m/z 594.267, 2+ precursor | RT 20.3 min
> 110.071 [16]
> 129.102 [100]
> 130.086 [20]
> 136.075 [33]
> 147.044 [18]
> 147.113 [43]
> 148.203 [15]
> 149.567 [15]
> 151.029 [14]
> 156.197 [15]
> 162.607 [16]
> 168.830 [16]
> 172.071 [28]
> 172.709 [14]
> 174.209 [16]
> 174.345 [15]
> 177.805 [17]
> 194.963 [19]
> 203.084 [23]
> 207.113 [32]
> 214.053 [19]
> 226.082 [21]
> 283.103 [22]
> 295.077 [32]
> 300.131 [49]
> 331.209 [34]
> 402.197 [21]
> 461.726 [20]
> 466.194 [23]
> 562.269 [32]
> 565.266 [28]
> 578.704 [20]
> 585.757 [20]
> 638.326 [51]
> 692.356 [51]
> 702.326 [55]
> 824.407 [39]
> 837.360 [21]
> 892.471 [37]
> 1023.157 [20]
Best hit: GNQWHVDGM[Oxidation]K (confidence 99%)
Elemental formula: C50H74N16O16S; Bond coverage: 7 of 9; Taxon: Flavobacterium johnsoniae; Observed mass: 1186.519 Da; Stretches of unproven order: G1-N2, G8-M9
Labelled peaks: 110.071 = immonium H, 129.102 = y1-H2O, 130.086 = y1-NH3, 147.113 = y1, 172.071 = b2, 283.103 = b3-NH3, 300.131 = b3, 402.197 = y4-CH4SO, 466.194 = y4, 562.269 = precursor-CH4SO++, 565.266 = y5, 585.757 = precursor-NH3++, 638.326 = y6-CH4SO, 702.326 = y6, 824.407 = y7-CH4SO, 837.360 = b7

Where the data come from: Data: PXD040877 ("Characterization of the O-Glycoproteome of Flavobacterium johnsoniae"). Sample species: Flavobacterium johnsoniae UW101. Sample conditions: strain: UW101; extract: SDS-PAGE gel bands, trypsin digest. Proteolytic enzyme: trypsin. MS instrument: Orbitrap Fusion Lumos.